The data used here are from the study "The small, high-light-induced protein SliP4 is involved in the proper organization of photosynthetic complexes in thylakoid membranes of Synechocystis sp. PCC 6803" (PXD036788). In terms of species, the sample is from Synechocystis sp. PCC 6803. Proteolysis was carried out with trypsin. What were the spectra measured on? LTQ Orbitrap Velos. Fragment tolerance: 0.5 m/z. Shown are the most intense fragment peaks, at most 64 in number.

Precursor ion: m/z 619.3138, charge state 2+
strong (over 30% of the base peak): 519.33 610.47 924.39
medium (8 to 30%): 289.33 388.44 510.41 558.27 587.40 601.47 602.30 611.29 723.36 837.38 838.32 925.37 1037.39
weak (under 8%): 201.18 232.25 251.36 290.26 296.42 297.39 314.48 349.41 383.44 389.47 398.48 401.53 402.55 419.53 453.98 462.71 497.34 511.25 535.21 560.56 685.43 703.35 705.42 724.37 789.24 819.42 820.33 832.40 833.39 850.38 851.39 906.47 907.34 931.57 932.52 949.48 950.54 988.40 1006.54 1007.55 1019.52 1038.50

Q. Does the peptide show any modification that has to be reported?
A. Yes. Modification list: oxidation on M8.

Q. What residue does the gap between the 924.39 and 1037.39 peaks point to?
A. It works out to 113.00, which fits leucine or isoleucine (L/I) (residue mass 113.08).

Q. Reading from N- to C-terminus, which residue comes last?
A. R, that is, arginine.

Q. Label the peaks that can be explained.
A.
m/z 232.25: y2+
m/z 289.33: y3+
m/z 535.21: y5+
m/z 723.36: y7+
m/z 837.38: y8+
m/z 924.39: y9+
m/z 462.71: y9++
m/z 1037.39: y10+
m/z 519.33: y10++
m/z 201.18: b2+
m/z 703.35: b7+
m/z 850.38: b8+
m/z 949.48: b9+
m/z 1006.54: b10+
m/z 819.42: y8-H2O+
m/z 820.33: y8-NH3+
m/z 906.47: y9-H2O+
m/z 907.34: y9-NH3+
m/z 1019.52: y10-H2O+
m/z 510.41: y10-H2O++
m/z 497.34: b5-H2O+
m/z 685.43: b7-H2O+
m/z 832.40: b8-H2O+
m/z 931.57: b9-H2O+
m/z 932.52: b9-NH3+
m/z 610.47: parent-H2O++
m/z 724.37: y7+ M+1
m/z 838.32: y8+ M+1
m/z 851.39: b8+ M+1
m/z 925.37: y9+ M+1
m/z 950.54: b9+ M+1
m/z 1007.55: b10+ M+1
m/z 1038.50: y10+ M+1

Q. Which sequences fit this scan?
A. VTLSNTSM[Oxidation]VGGR, 99%

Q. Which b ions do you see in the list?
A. b2, b7, b8, b9 and b10.